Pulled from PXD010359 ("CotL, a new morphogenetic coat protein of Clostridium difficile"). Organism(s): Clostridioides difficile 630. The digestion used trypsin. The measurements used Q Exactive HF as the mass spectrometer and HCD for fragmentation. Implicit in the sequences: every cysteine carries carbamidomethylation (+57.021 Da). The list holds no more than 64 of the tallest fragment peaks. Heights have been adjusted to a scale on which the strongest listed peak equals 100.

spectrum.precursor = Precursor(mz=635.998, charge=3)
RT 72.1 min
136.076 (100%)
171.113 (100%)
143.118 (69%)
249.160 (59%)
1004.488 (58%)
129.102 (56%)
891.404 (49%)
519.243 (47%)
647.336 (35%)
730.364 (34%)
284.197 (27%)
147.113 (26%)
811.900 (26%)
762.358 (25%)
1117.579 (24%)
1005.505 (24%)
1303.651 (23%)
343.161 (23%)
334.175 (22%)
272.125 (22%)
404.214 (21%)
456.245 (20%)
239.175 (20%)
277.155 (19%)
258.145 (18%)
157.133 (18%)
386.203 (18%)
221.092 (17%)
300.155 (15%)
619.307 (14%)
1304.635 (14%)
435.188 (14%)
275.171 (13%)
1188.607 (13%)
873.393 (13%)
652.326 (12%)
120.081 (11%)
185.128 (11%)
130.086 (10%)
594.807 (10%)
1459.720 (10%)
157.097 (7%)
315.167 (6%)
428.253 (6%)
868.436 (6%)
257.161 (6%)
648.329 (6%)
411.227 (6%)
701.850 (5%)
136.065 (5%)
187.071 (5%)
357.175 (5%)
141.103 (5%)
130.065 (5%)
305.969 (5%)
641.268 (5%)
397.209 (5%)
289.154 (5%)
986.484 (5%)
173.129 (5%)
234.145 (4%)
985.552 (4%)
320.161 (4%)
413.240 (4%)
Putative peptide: VALYGVDALIEDKN[Deamidated]EQK
Chance of being right: 99%
Next best: n/a
Matched intensity: 86%
Backbone bonds with an ion: 15 of 16
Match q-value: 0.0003
Fragment matches:
- 129.102: y1-H2O
- 130.086: y1-NH3
- 136.076: Y immonium
- 143.118: a2
- 147.113: y1
- 157.097: int(GV)
- 157.133: int(AL-CO)
- 171.113: b2
- 185.128: int(AL)
- 187.071: int(DA)
- 221.092: int(YG)
- 249.160: int(LY-CO)
- 257.161: y2-H2O
- 258.145: y2-NH3
- 272.125: int(GVD)
- 275.171: y2
- 277.155: int(LY)
- 284.197: b3
- 300.155: int(DAL)
- 315.167: y5-H2O 2+
- 320.161: int(YGV)
- 334.175: int(LYG)
- 343.161: int(GVDA)
- 386.203: y3-H2O
- 404.214: y3
- 413.240: int(DALI)
- 435.188: int(YGVD)
- 519.243: y4
- 594.807: y10 2+
- 647.336: y5
- 652.326: y11 2+
- 701.850: y12 2+
- 730.364: y13 2+
- 762.358: y6
- 811.900: y14 2+
- 868.436: y15 2+
- 873.393: y7-H2O
- 891.404: y7
- 986.484: y8-H2O
- 1004.488: y8
- 1117.579: y9
- 1188.607: y10
- 1303.651: y11
- 1459.720: y13